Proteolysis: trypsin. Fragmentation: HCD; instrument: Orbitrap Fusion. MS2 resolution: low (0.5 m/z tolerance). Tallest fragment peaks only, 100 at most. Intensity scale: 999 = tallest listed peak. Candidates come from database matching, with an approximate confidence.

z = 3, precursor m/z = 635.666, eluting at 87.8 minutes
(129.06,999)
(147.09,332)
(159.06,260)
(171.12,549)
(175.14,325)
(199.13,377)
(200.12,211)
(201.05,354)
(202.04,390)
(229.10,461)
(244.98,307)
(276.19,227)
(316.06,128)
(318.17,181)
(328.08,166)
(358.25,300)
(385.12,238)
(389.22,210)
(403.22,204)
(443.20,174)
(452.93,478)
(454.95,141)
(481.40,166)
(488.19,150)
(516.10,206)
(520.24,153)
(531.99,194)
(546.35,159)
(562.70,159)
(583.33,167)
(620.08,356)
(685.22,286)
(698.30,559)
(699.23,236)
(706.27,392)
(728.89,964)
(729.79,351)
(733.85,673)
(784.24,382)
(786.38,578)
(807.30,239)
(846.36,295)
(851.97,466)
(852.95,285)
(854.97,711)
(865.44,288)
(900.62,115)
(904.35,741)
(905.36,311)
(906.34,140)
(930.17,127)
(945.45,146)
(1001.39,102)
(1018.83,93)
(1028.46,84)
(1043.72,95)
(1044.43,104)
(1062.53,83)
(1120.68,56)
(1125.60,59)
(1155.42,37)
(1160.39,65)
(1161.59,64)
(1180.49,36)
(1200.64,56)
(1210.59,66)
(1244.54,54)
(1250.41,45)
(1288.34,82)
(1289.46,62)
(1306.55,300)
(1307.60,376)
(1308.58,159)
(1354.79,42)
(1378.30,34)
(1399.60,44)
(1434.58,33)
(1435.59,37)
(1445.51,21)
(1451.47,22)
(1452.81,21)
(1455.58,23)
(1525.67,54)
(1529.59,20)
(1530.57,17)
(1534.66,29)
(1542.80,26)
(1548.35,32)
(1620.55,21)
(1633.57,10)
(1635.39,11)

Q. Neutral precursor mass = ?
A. In daltons, 1903.976, from (m/z − 1.00728) × 3.

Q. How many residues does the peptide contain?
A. The peptide is 16 residues long.

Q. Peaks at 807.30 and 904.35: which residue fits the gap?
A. The difference is 97.05, which corresponds to proline (P), residue mass 97.05.

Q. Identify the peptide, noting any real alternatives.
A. LDELKPFSAPTWMIEK
P(correct): 99%

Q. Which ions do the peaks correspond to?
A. 147.09 -> y1+ | 276.19 -> y2+ | 389.22 -> y3+ | 520.24 -> y4+ | 706.27 -> y5+ | 807.30 -> y6+ | 904.35 -> y7+ | 452.93 -> y7++ | 488.19 -> y8++ | 1062.53 -> y9+ | 531.99 -> y9++ | 1306.55 -> y11+ | 1434.58 -> y12+ | 229.10 -> b2+ | 358.25 -> b3+ | 1001.39 -> b9+ | 129.06 -> y1-H2O+ | 1044.43 -> y9-H2O+ | 201.05 -> a2+ | 443.20 -> a4+ | 159.06 -> imm W | 905.36 -> y7+ isotope

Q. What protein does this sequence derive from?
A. Deoxynucleotidyltransferase terminal-interacting protein 1 (dnttip1.L, Q6IP16), residues 281 to 296; number of other genes with the same peptide: 2.

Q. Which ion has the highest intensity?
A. Peak m/z 129.06 -> y1-H2O+: the last residue (K), charge 1+ after loss of water.

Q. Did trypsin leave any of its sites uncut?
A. No site was missed.